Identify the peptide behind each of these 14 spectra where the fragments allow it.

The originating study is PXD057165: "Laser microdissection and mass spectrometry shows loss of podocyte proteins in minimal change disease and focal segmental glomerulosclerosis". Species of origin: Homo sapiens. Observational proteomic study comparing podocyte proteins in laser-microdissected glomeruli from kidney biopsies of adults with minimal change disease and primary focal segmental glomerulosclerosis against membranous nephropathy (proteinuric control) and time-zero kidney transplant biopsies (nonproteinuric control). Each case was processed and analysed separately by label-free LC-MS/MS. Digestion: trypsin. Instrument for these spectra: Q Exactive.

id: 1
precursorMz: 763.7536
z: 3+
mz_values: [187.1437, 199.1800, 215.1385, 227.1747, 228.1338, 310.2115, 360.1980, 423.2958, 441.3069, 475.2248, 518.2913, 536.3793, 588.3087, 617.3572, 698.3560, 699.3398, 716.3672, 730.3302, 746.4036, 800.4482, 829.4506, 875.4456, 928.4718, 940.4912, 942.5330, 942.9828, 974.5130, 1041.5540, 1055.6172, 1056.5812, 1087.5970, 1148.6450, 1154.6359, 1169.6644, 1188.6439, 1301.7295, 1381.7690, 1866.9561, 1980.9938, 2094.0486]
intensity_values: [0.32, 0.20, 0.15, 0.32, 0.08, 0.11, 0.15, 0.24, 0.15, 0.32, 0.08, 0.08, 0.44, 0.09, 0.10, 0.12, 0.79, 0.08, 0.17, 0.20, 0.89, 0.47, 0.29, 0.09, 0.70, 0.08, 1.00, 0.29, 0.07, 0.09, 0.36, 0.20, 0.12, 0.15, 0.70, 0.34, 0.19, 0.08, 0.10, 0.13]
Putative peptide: NKIISSTTTNANVILQIDNAR with an M+3 precursor (85%)
Formula: C96H168N30O34
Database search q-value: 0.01
Stretches of unproven order: N1-V13, N19-R21
Labelled peaks: y3 at 360.1980 | y4 at 475.2248 | y5 at 588.3087 | y6-H2O at 698.3560 | y6-NH3 at 699.3398 | y6 at 716.3672 | y7 at 829.4506 | y8 at 942.5330

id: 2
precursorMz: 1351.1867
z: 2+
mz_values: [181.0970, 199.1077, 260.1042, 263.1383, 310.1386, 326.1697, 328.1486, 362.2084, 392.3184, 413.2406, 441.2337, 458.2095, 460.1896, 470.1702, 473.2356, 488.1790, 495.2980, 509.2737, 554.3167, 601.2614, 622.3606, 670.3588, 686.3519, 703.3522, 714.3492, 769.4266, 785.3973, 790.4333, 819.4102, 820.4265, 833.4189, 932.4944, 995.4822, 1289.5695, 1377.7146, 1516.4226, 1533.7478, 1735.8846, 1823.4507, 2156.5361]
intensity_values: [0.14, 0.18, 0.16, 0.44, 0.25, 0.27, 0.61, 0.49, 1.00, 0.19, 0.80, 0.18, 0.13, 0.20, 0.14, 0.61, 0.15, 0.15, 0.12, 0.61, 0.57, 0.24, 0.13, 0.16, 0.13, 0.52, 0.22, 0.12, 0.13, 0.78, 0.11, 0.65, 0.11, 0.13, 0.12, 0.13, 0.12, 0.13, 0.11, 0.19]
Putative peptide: YVVLFFYPLDFTFVC(cam)PTEIIAF (90%)
Formula: C137H189N23O32S
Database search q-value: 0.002
Termini: one end was not made by the enzyme
Stretches of unproven order: Y1-V2, L4-F5, P8-C15, P16-F22
Labelled peaks: b2 at 263.1383 | internal PTE-H2O at 310.1386 | internal PLD at 326.1697 | internal PTE at 328.1486 | b3 at 362.2084 | internal PTEI at 441.2337 | internal FFY at 458.2095 | internal PLDF at 473.2356 | internal C(cam)PTE at 488.1790 | internal PTEII at 554.3167 | b5 at 622.3606 | b6 at 769.4266 | y7 at 790.4333 | b7 at 932.4944

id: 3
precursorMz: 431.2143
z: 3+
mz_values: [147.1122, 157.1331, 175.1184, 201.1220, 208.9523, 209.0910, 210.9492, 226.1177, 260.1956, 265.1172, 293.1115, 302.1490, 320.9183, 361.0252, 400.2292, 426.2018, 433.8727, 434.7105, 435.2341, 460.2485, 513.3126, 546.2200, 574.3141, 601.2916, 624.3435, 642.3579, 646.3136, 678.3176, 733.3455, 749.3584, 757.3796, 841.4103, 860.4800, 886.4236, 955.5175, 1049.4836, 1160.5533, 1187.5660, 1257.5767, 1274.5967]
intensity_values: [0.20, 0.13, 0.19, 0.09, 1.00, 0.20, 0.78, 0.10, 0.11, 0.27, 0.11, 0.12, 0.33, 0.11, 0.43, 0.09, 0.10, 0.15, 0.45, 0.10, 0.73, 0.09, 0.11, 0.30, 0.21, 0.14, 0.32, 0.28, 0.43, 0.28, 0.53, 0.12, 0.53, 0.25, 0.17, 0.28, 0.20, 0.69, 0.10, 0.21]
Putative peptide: NKYEDEIN(-nh3)KR (70%)
Labelled peaks: y1 at 175.1184 | b2-NH3 at 226.1177 | y3 at 400.2292 | y7-H2O++ at 434.7105 | y4 at 513.3126 | y5-H2O at 624.3435 | y5 at 642.3579 | parent++ at 646.3136 | y6 at 757.3796 | y7 at 886.4236 | y8 at 1049.4836 | y9-NH3 at 1160.5533

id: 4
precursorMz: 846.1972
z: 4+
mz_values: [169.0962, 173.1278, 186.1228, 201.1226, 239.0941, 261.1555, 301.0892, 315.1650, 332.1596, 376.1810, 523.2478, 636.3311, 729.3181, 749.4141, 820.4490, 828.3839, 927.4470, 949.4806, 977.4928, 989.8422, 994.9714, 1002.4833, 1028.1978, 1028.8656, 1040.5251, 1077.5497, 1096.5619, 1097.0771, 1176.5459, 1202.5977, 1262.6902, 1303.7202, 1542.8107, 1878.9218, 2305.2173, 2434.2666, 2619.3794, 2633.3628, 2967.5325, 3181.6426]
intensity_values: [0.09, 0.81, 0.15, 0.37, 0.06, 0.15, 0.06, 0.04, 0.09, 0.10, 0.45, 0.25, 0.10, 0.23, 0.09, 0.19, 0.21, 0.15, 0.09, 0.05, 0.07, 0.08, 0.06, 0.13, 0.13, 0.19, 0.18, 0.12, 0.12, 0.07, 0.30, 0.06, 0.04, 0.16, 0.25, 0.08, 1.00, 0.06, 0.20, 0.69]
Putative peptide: SIVDYK(cam)PNLDLLEQQHQLIQEALIFDNK (55%); alternatively SIVD(cam)YKPNLDLLEQQHQLIQEALIFDNK (5%); alternatively SIVDYKPNLD(cam)LLEQQHQLIQEALIFDNK (5%)
Labelled peaks, assuming the first: a2 at 173.1278 | b2 at 201.1226 | y2 at 261.1555 | y3 at 376.1810 | y4 at 523.2478 | y5 at 636.3311 | y6 at 749.4141 | y7 at 820.4490 | y8 at 949.4806 | y16++ at 977.4928 | y24+++ at 989.8422 | y25+++ at 1028.1978 | y9 at 1077.5497 | b18++ at 1096.5619 | b10 at 1202.5977 | y11 at 1303.7202 | b19 at 2305.2173 | y22 at 2619.3794 | b22 at 2633.3628 | y24 at 2967.5325 | y26 at 3181.6426

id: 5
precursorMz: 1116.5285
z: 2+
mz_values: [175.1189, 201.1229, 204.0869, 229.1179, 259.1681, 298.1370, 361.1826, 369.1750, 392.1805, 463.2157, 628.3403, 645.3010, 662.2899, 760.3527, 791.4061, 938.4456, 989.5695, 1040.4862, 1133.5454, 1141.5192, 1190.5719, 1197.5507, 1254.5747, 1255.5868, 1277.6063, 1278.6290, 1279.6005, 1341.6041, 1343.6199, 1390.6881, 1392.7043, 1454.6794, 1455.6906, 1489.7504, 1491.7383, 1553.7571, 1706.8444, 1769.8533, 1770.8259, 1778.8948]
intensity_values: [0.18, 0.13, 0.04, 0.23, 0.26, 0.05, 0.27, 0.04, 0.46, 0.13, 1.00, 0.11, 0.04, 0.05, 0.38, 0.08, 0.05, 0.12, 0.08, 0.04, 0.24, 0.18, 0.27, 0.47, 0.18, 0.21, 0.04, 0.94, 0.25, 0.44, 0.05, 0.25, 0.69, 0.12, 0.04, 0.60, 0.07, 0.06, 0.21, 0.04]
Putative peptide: unassigned

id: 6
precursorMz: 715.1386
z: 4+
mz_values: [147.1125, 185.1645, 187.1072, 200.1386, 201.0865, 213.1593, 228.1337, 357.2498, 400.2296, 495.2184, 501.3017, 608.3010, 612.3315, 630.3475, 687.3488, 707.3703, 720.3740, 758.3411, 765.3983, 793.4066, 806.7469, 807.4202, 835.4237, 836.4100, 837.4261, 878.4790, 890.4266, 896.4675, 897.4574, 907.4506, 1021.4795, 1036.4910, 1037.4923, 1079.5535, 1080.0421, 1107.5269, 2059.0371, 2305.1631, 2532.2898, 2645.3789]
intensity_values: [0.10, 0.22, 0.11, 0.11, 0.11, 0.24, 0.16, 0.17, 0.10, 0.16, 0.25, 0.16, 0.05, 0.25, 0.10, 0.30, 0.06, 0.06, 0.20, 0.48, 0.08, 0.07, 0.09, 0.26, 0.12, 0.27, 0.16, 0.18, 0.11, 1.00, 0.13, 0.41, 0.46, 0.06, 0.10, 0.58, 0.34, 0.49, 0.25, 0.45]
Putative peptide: unidentified

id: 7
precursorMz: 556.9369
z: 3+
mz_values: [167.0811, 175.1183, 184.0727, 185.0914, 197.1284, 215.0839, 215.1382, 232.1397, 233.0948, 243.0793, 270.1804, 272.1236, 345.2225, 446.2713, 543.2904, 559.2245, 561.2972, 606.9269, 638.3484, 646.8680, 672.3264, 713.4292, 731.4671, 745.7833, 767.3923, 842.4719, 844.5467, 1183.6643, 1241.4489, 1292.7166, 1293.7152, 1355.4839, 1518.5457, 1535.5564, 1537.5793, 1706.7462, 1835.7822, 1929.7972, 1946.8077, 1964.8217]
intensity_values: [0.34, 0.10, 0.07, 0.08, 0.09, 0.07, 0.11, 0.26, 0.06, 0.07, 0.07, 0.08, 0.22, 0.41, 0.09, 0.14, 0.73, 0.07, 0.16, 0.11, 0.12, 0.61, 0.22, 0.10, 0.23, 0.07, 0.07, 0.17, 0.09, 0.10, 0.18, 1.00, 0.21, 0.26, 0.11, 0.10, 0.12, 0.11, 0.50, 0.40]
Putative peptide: NFAVEAANYQDTIGR (90%)
Formula: C72H109N21O25
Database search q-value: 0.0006
Termini: one end was not made by the enzyme
Stretches of unproven order: N1-Q10
Labelled peaks: y1 at 175.1183 | y2 at 232.1397 | internal EAA at 272.1236 | y3 at 345.2225 | y4 at 446.2713 | y5-H2O at 543.2904 | y5 at 561.2972 | y6-NH3 at 672.3264

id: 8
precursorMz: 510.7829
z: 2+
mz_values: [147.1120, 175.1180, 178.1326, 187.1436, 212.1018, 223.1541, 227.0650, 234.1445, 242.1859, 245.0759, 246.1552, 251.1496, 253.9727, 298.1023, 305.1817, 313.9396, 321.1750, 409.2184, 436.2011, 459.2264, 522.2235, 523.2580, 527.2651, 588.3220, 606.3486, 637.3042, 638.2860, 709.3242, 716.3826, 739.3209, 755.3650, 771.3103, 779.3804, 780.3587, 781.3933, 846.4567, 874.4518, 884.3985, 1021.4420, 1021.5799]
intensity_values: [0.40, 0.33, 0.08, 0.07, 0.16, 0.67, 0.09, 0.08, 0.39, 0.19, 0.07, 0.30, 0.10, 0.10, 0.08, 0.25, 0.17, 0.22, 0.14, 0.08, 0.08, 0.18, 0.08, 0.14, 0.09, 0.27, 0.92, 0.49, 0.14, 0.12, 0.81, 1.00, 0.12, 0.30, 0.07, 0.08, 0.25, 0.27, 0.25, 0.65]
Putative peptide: unidentified

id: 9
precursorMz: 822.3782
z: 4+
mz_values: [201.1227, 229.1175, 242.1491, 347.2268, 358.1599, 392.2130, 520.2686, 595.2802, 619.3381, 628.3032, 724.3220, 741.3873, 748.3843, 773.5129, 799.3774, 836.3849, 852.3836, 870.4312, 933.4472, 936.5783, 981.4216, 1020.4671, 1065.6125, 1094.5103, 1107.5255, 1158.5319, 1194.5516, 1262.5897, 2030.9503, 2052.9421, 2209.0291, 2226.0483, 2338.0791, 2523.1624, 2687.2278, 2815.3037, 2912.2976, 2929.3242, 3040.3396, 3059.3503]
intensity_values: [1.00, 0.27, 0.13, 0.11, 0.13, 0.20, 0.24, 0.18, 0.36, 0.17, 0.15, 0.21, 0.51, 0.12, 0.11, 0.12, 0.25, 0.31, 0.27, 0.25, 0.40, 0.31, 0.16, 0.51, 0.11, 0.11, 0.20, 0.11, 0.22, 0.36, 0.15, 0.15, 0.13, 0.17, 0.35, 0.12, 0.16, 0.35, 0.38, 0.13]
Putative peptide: DIENQYETQITQIEHEVSSSGQEVQSSAK, carrying a sodium ion in place of a proton (+21.982 Da) at an undetermined site (40%)
Labelled peaks: a2 at 201.1227 | b2 at 229.1175 | internal QI at 242.1491 | b3 at 358.1599 | y4 at 392.2130 | y5 at 520.2686 | y6 at 619.3381 | y7 at 748.3843 | y11 at 1107.5255 | y12 at 1194.5516 | y23++ at 1262.5897 | y19 at 2052.9421 | y24 at 2687.2278 | y25 at 2815.3037 | y26-NH3 at 2912.2976 | y26 at 2929.3242 | y27-H2O at 3040.3396

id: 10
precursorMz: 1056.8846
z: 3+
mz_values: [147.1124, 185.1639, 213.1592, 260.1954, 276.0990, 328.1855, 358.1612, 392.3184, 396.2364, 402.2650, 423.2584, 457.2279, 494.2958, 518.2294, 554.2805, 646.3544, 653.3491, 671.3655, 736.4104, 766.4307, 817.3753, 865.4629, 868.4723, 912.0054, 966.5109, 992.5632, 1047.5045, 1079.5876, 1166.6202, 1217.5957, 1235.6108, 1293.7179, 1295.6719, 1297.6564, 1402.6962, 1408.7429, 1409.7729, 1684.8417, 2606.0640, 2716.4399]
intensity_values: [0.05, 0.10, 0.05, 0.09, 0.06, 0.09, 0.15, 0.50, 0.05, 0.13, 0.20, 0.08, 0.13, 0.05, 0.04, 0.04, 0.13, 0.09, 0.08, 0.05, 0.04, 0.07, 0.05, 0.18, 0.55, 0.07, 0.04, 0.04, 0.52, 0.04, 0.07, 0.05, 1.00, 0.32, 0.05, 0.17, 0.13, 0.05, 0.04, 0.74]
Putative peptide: VLDELTLTKTDLEM(ox)QIESLNEELAYLK with an M+1 precursor (90%)
Formula: C139H231N31O50S
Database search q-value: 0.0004
Stretches of unproven order: V1-L2, L5-T6, L7-N20, E21-L23
Labelled peaks: y1 at 147.1124 | a2 at 185.1639 | b2 at 213.1592 | y2 at 260.1954 | b3 at 328.1855 | y3 at 423.2584 | b4 at 457.2279 | y4 at 494.2958 | b6-H2O at 653.3491 | b6 at 671.3655 | b7-H2O at 766.4307 | y7 at 865.4629

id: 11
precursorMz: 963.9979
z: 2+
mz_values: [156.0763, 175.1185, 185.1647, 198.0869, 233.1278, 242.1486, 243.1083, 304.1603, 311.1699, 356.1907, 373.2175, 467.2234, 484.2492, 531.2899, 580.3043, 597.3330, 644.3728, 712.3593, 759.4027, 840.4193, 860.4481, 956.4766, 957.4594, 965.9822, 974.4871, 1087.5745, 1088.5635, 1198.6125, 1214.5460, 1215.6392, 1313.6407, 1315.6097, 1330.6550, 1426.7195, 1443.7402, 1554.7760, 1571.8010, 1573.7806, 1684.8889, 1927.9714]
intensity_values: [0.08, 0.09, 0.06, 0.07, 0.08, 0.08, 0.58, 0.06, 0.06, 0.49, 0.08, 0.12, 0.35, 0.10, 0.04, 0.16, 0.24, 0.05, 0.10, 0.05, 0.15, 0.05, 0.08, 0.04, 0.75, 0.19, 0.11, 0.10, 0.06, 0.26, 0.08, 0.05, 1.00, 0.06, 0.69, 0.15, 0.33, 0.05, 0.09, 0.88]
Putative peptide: (cam)-ANLQIDQINTDLNLER (70%)
Labelled peaks: y1 at 175.1185 | internal LQ at 242.1486 | b2 at 243.1083 | y2 at 304.1603 | b3 at 356.1907 | b4-NH3 at 467.2234 | b4 at 484.2492 | y4 at 531.2899 | b5-NH3 at 580.3043 | b5 at 597.3330 | y5 at 644.3728 | b6 at 712.3593 | y6 at 759.4027 | b7 at 840.4193 | y7 at 860.4481 | y8-H2O at 956.4766 | y8-NH3 at 957.4594 | y8 at 974.4871 | y9 at 1087.5745 | y10-NH3 at 1198.6125 | y10 at 1215.6392 | y11-NH3 at 1313.6407 | y11 at 1330.6550 | y12-NH3 at 1426.7195 | y12 at 1443.7402 | y13-NH3 at 1554.7760 | y13 at 1571.8010 | y14 at 1684.8889

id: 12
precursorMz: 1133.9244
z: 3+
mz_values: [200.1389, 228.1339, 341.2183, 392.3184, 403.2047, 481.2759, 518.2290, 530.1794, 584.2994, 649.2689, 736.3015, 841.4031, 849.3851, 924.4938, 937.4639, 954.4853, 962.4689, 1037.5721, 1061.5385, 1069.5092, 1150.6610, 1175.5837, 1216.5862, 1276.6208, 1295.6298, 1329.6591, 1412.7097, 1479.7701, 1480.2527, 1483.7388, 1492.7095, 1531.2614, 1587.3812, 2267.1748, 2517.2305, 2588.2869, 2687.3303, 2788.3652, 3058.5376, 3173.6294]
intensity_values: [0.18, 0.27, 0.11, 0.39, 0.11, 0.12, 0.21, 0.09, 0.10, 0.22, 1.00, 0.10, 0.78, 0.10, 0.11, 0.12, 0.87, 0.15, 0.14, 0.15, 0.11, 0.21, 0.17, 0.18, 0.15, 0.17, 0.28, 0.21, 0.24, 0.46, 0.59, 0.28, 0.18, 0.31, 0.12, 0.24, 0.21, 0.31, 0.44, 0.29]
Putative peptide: (cam)-VALTGLTVAEYFRDQEGQDVLLFIDNIFR (35%)
Labelled peaks: a2 at 200.1389 | b2 at 228.1339 | b3 at 341.2183 | b5-H2O at 481.2759 | y7 at 924.4938 | b17++ at 954.4853 | y8 at 1037.5721 | y9 at 1150.6610 | y25++ at 1479.7701 | b27-NH3++ at 1531.2614 | y20 at 2517.2305 | y21 at 2588.2869 | y22 at 2687.3303 | y23 at 2788.3652

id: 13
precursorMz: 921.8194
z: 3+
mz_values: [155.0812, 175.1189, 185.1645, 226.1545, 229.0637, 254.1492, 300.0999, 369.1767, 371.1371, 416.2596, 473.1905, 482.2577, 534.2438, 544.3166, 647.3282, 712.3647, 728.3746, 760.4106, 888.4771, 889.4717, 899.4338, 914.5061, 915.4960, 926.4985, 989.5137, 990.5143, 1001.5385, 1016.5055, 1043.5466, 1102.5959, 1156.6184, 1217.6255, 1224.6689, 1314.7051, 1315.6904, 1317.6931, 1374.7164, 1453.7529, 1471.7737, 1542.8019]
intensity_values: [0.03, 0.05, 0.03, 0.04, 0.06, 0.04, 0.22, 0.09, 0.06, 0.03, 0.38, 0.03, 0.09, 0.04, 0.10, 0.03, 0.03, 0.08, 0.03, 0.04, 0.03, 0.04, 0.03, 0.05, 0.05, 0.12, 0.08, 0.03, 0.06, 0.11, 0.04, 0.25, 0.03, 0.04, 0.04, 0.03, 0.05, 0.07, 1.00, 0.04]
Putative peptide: GPPGPPGPQGPIGPLGAPGPIGLSGEKGM(ox)R with an M+2 precursor (20%); alternatively GPPGPPGPQGPIGPLGAPGP(ox)IGLSGEKGMR with an M+2 precursor (10%); alternatively GPPGPPGPQGPIGPLGAP(ox)GPIGLSGEKGMR with an M+2 precursor (5%)
Labelled peaks, assuming the first: b2 at 155.0812 | y1 at 175.1189 | parent-NH3+++ at 915.4960 | y12 at 1217.6255 | y13 at 1314.7051

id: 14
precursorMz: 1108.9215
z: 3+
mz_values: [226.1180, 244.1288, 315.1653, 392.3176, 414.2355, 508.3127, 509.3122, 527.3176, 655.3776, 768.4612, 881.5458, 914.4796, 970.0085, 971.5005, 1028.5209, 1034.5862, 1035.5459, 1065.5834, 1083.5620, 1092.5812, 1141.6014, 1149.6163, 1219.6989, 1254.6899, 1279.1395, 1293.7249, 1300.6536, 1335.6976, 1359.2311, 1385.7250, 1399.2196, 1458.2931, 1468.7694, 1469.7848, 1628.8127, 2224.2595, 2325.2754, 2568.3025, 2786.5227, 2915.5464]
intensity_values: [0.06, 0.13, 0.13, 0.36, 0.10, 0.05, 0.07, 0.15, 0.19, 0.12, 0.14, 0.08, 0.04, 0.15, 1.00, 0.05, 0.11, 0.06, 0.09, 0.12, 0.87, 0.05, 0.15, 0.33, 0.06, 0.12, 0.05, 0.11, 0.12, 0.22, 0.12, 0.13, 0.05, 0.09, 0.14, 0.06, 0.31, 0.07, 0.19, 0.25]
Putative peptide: VADKIQLINNMLDKVNEMIIGGGMAFTFLK with an M+1 precursor (60%); alternatively VADKIQLINN(deam)MLDKVNEMIIGGGMAFTFLK (15%); alternatively VADKIQLIN(deam)NMLDKVNEMIIGGGMAFTFLK (10%)
Labelled peaks, assuming the first: internal DK at 244.1288 | internal ADK at 315.1653 | b4 at 414.2355 | y4 at 508.3127 | b5-H2O at 509.3122 | b5 at 527.3176 | b6 at 655.3776 | b7 at 768.4612 | b8 at 881.5458 | y8 at 914.4796 | b17++ at 970.0085 | y9 at 971.5005 | y10 at 1028.5209 | b18++ at 1035.5459 | b19-NH3++ at 1083.5620 | y11 at 1141.6014 | y12 at 1254.6899 | y13 at 1385.7250 | y25++ at 1399.2196 | b13 at 1468.7694 | b13 13C at 1469.7848 | y15 at 1628.8127